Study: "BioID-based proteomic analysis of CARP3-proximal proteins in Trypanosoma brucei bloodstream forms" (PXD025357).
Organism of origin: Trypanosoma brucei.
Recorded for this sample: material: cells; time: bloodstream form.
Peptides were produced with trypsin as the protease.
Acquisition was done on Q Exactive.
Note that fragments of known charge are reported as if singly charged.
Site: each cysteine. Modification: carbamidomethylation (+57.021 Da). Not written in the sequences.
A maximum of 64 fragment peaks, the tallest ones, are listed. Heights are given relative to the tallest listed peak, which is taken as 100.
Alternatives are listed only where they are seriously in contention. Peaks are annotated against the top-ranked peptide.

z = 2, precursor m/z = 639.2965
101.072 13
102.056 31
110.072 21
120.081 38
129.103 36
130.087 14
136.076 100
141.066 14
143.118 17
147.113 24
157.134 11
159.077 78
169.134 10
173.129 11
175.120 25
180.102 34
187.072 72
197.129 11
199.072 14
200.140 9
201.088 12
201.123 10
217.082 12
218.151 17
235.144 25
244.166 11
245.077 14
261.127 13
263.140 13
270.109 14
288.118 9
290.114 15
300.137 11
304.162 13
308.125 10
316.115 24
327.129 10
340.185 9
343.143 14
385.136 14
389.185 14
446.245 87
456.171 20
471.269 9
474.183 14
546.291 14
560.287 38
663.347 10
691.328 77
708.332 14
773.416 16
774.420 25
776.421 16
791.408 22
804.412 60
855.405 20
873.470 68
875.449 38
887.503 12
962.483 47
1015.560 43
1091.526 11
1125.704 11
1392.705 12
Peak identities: imm. E 102.056 | y1-H2O 129.103 | y1-NH3 130.087 | y1 147.113 | a2 159.077 | b2 187.072 | int(ES-H2O) 199.072 | y2-H2O 200.140 | int(AE) 201.088 | y2-NH3 201.123 | int(ES) 217.082 | y2 218.151 | a3 288.118 | int(PMA) 300.137 | b3 316.115 | int(MNP) 343.143 | b4-H2O 385.136 | y4 446.245 | b5-H2O 456.171 | b5 474.183 | y5 560.287 | y6 691.328 | y7 804.412 | y8 875.449 | y9 962.483 | y10 1091.526
Top candidate: DAESAIMNPMAK [confident]
Theoretical neutral mass: 1276.5792 Da | Precursor error: -0.6 ppm | Intensity explained: 51% | Bond coverage: 9 of 11 | Taxon: Trypanosoma brucei | Neutral mass: 1276.578 Da